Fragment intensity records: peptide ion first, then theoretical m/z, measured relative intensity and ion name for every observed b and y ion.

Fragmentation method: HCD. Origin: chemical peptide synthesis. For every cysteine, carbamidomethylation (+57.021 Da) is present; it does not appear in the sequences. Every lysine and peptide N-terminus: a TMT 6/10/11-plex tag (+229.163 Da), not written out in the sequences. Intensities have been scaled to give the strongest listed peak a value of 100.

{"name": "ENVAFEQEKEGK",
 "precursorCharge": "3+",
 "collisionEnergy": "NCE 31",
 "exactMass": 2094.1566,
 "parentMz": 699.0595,
 "msms": [[460.3025,100,"y4++"],[433.2972,78,"y2"],[588.8531,69,"y6++"],[359.2128,66,"b1"],[572.3242,40,"b3"],[473.2557,37,"b2"],[643.3613,35,"b4"],[562.3398,34,"y3"],[762.4271,30,"y9++"],[726.9086,22,"y8++"],[524.8238,21,"y5++"],[653.3744,20,"y7++"],[831.9406,18,"b10++"],[767.4193,17,"b9++"],[376.2757,16,"y1"],[868.9828,16,"y11++"],[919.4723,14,"b6"],[790.4297,13,"b5"],[811.9614,8,"y10++"],[1176.5735,4,"b8"],[1047.5309,3,"b7"]]}

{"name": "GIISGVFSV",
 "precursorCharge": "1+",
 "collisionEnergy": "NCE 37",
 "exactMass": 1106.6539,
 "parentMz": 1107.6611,
 "msms": [[400.2757,100,"b2"],[657.4133,69,"b5"],[287.1917,54,"b1"],[513.3598,47,"b3"],[600.3918,35,"b4"],[756.4817,26,"b6"],[903.5501,7,"b7"],[990.5822,3,"b8"],[205.1183,2,"y2"],[352.1867,1,"y3"]]}

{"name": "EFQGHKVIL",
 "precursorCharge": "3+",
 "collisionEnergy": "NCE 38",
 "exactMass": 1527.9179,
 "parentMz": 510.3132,
 "msms": [[414.7137,100,"b5++"],[691.3613,71,"b4"],[593.3427,25,"b6++"],[634.3398,23,"b3"],[506.2812,21,"b2"],[359.2128,15,"b1"],[701.5123,12,"y4"],[642.8769,6,"b7++"],[245.1860,4,"y2"],[132.1019,2,"y1"],[828.4202,2,"b5"],[895.5927,2,"y6"]]}

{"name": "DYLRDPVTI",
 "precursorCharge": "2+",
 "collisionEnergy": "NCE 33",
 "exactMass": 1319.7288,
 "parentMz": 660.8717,
 "msms": [[446.7399,100,"b5++"],[233.1496,22,"y2"],[345.1971,18,"b1"],[595.3243,17,"b8++"],[544.8005,16,"b7++"],[389.2265,7,"b4++"],[429.2708,7,"y4"],[976.5462,7,"y8"],[621.3445,6,"b3"],[508.2605,5,"b2"],[892.4726,4,"b5"],[132.1019,3,"y1"],[495.2663,3,"b6++"],[813.4828,2,"y7"],[1088.5938,2,"b7"],[544.2977,1,"y5"],[700.3988,1,"y6"]]}

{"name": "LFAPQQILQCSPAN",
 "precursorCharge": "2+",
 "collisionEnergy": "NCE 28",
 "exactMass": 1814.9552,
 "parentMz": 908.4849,
 "msms": [[301.1506,100,"y3"],[1027.6138,41,"b7"],[1140.6979,38,"b8"],[1515.8191,34,"b11"],[561.3598,32,"b3"],[1268.7565,31,"b9"],[388.1827,30,"y4"],[914.5297,24,"b6"],[1428.7871,18,"b10"],[548.2133,14,"y5"],[676.2719,10,"y6"],[490.3227,8,"b2"],[786.4711,8,"b5"],[789.3560,8,"y7"],[204.0979,6,"y2"],[1255.6100,6,"y11"],[343.2543,3,"b1"],[133.0608,2,"y1"]]}